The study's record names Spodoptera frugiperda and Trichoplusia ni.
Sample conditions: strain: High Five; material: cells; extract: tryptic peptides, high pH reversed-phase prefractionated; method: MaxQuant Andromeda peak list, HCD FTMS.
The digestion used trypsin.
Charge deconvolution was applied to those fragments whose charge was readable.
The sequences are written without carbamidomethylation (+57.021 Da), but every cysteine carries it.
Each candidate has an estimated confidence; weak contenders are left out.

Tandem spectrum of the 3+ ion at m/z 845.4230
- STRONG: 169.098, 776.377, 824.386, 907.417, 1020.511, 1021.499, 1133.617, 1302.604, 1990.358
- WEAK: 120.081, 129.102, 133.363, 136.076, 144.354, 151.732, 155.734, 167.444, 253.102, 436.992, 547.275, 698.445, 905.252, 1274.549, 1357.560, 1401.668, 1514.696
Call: ISDGEVKVEESEVIIMTQGEVDK
Probability correct: 0.90
Modifications: none; Precursor mass error: +0.1 ppm; Intensity explained: 48%; Protein match: Large ribosomal subunit protein eL18 (LOC113498215, A0A7E5W030); Location: 380-402; Organism: Trichoplusia ni
Matched peaks: y9 1020.511; b12 1302.604; y8 907.417; y7 776.377; b13 1401.668; y1-H2O 129.102; y5 547.275